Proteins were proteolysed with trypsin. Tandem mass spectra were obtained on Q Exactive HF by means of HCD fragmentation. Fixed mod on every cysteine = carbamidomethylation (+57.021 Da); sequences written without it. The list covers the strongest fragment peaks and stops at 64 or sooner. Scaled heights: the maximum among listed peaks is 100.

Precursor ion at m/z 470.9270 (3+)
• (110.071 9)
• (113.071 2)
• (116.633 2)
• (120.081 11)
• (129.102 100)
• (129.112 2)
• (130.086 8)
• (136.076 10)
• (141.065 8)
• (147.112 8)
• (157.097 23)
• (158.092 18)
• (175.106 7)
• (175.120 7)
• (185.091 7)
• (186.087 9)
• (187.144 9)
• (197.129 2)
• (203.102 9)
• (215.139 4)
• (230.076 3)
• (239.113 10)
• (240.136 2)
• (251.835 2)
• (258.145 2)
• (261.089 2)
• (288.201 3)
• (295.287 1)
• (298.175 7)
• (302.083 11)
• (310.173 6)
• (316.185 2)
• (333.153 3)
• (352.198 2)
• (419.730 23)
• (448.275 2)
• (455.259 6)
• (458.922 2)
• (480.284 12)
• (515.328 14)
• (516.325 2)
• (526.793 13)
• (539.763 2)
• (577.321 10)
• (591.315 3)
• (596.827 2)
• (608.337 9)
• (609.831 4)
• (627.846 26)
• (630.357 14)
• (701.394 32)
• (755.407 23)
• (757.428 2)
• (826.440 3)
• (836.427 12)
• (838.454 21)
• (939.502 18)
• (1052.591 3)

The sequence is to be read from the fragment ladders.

Precursor record: m/z 470.9270 | charge 3+ | neutral mass 1409.759 Da.

y ladder as read from the C-terminus, with water plus a proton (19.018) as the base:
y1 175.120: +156.102 = R
y2 288.201: +113.081 = L/I
y4 515.328: +227.127 = a gap that could be A + R, or L/I + N, or Q + V
y5 630.357: +115.029 = D
y6 701.394: +71.037 = A
y7 838.454: +137.060 = H
y8 939.502: +101.048 = T
y9 1052.591: +113.089 = L/I
Beyond the last y ion, up to the whole peptide (MH+): 358.18 = residues left unassigned

Stepping through the b ions from the N-terminus, beginning from a proton (1.007):
b? 157.097: +156.090 = a gap that could be R, or G + V
b? 258.145: +101.048 = T

Across the two ladders, b 258.145 to the complement of y 1052.591: 101.04 = T

Result: <gap 156.090>TTLTHAD<gap 227.127>LR, incomplete where a mass is shown. L is written for L/I.

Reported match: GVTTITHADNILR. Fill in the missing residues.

The gap of 156.090 is GV, calculated 156.090.
The gap of 227.127 is NI, calculated 227.127.
The peptide's calculated mass is 1409.763 Da.

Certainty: very strong, 99%
Identified fragments:
* 110.071 = imm H
* 129.102 = a2
* 157.097 = b2
* 158.092 = y1-NH3
* 175.106 = int TT-CO
* 175.120 = y1
* 185.091 = int TT-H2O
* 187.144 = int TI-CO
* 197.129 = int TI-H2O
* 203.102 = int TT
* 215.139 = int TI
* 230.076 = int DN
* 239.113 = int TH
* 240.136 = b3-H2O
* 258.145 = b3
* 288.201 = y2
* 298.175 = int TTI-H2O
* 316.185 = int TTI
* 352.198 = int ITH
* 419.730 = y7(2+)
* 515.328 = y4
* 526.793 = y9(2+)
* 577.321 = y10(2+)
* 609.831 = b12-H2O(2+)
* 627.846 = y11(2+)
* 630.357 = y5
* 701.394 = y6
* 838.454 = y7
* 939.502 = y8
* 1052.591 = y9